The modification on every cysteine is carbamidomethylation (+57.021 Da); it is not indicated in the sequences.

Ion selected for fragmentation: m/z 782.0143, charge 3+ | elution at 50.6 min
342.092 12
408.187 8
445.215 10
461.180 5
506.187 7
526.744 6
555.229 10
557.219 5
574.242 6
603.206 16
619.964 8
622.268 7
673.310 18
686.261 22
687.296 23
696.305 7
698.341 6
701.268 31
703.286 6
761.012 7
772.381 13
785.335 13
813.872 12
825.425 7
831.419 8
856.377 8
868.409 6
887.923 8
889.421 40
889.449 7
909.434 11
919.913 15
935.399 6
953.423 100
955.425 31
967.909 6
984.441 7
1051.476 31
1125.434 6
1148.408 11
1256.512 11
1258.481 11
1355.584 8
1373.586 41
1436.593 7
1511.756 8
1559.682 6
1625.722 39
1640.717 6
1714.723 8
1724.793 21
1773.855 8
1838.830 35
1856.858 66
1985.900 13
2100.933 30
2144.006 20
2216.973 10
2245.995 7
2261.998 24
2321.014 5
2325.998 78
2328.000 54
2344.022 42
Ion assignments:
y3 +NM[Oxidation]K	408.19
y4 +M[Oxidation]	555.23
y5 +M	686.26
y6 +V	785.34
y7 +A	856.38
y8 +P	953.42
y9 2+ +V	526.74
y12 2+ +NTK	698.34
y14 +DD	1625.72
y15 +V	1724.79
y16 +N	1838.83
y16 2+	919.91
y17 +F	1985.90
y18 +D	2100.93
b4	506.19
b12 2+	696.31
b14 +PA	1559.68
y5-CH4SO	622.27
y8-CH4SO	889.42
y16-CH4SO 2+	887.92
y17-H2O 2+	984.44
b3-NH3	342.09
b5-NH3	603.21
b12-H2O	1373.59
b12-H2O 2+	687.30
prec	2344.02
Possible peptides:
1) QDDFNVDDNTKVPAVMM[Oxidation]NM[Oxidation]K: medium
2) QDDFNVDDNTKVPAVM[Oxidation]MNM[Oxidation]K: very low
These differ only in where the modification sits.
Neutral mass: 2343.021 Da

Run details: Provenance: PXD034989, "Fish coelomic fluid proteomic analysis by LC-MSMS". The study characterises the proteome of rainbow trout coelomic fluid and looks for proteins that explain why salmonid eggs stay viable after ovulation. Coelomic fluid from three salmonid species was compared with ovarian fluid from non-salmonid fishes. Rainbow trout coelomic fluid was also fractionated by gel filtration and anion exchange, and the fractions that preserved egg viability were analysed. Protein cleavage by trypsin. Measured on timsTOF Pro.